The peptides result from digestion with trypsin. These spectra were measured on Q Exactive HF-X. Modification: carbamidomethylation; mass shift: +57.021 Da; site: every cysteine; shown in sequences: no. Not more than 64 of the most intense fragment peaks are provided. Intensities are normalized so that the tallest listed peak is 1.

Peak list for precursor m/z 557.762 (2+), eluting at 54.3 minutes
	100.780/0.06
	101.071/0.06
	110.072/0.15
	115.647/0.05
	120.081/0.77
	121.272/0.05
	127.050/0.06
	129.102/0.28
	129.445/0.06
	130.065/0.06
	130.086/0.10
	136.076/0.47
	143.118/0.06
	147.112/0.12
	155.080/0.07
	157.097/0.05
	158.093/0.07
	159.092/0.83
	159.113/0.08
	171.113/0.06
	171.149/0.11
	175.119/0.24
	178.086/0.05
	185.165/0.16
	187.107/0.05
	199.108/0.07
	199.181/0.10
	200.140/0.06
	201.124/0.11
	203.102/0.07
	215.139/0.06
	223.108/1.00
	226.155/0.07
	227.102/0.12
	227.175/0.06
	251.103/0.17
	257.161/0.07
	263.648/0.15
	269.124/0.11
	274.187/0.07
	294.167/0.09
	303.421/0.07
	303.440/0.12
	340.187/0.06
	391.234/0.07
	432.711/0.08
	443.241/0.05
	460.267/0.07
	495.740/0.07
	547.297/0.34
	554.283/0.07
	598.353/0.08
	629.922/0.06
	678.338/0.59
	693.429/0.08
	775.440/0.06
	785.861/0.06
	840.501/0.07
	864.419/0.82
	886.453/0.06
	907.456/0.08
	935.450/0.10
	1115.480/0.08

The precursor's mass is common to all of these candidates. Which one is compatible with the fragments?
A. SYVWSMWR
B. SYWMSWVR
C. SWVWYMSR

Result: B, SYWMSWVR.

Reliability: 99%
What each peak is: y1 = 175.119 | y2 = 274.187 | y3 = 460.267 | y4 = 547.297 | y5 = 678.338 | y6 = 864.419 | y6 2+ = 432.711 | b2 = 251.103 | y1-NH3 = 158.093 | y2-NH3 = 257.161 | y3-NH3 = 443.241 | a2 = 223.108 | imm(Y) = 136.076 | imm(W) = 159.092